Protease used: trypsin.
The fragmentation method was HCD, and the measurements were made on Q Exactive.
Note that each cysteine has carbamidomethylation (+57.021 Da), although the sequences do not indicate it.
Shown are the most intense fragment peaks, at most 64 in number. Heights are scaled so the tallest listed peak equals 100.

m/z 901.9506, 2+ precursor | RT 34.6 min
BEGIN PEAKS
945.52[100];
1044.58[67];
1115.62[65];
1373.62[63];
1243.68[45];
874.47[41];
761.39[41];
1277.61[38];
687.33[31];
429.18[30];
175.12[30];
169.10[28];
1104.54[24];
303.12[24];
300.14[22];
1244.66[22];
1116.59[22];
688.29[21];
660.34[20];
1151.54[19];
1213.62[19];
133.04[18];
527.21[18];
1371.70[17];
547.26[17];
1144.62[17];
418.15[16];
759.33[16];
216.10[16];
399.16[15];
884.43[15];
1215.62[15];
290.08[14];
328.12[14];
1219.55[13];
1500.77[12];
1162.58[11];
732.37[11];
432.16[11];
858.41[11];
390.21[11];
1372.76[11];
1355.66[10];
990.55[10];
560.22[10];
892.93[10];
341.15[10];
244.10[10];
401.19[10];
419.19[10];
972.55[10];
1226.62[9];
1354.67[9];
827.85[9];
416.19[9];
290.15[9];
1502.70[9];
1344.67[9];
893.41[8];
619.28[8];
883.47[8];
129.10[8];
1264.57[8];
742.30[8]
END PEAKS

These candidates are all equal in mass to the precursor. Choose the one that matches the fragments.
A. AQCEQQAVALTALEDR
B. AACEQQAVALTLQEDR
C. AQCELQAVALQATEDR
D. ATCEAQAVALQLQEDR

Choice B (AACEQQAVALTLQEDR).

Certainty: 99%
Annotation: 175.12 [y1 +R], 290.15 [y2 +D], 419.19 [y3 +E], 547.26 [y4 +Q], 660.34 [y5 +L], 761.39 [y6 +T], 874.47 [y7 +L], 945.52 [y8 +A], 1044.58 [y9 +V], 1115.62 [y10 +A], 1243.68 [y11 +Q], 1371.70 [y12 +Q], 1500.77 [y13 +E], 303.12 [b3 +AAC], 432.16 [b4 +E], 560.22 [b5 +Q], 688.29 [b6 +Q], 759.33 [b7 +A], 1226.62 [y11-NH3], 1354.67 [y12-NH3], 742.30 [b7-NH3], 892.93 [precursor-H2O^2], 893.41 [precursor-NH3^2], 290.08 [int(CE)], 133.04 [C(cam) immonium]